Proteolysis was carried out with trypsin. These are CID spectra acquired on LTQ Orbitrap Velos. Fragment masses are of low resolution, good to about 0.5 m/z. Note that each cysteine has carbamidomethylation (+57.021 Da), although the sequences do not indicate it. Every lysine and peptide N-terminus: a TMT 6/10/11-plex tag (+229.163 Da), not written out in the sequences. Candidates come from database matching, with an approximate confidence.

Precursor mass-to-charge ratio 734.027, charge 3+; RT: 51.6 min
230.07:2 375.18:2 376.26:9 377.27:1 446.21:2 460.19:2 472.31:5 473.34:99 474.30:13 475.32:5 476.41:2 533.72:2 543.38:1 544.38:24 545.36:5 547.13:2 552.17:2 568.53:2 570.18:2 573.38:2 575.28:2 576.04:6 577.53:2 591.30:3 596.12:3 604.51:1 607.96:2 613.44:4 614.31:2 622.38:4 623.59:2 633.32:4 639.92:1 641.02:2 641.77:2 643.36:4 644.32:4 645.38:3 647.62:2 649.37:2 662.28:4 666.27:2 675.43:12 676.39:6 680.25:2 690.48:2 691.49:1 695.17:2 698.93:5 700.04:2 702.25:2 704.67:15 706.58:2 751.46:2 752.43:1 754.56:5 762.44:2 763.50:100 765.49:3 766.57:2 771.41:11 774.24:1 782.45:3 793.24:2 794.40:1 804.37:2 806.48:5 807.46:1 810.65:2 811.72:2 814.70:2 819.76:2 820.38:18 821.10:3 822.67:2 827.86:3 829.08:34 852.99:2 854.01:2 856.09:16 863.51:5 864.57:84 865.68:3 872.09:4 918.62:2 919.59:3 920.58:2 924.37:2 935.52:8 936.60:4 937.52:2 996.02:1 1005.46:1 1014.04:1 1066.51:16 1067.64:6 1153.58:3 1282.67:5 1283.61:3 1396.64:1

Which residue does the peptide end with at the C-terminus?
K, lysine.

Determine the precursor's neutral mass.
Applying (m/z − 1.00728) × 3 yields 2199.059 Da.

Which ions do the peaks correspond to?
b11++ 763.50
y2 473.34
b13++ 864.57
b12++ 829.08
y3 544.38
b7 1066.51
y2 13C 474.30
y4 675.43
y1 376.26
b6 935.52
y4 13C 676.39
b7 13C 1067.64
b9 1282.67
b10++ 698.93
b5 806.48
y13-H2O++ 863.51
y3 13C 545.36
b6 13C 936.60
b4 643.36
b9 13C 1283.61
b8 1153.58
b7++ 533.72
y1 13C 377.27
b5 13C 807.46

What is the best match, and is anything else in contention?
LNGEYEMSENEMAPK [almost certain]

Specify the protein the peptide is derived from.
Uncharacterized protein (PCAL00307_LOCUS8312, A0A7S3ZSW6), residues 56 to 70 (shared; other genes: 1).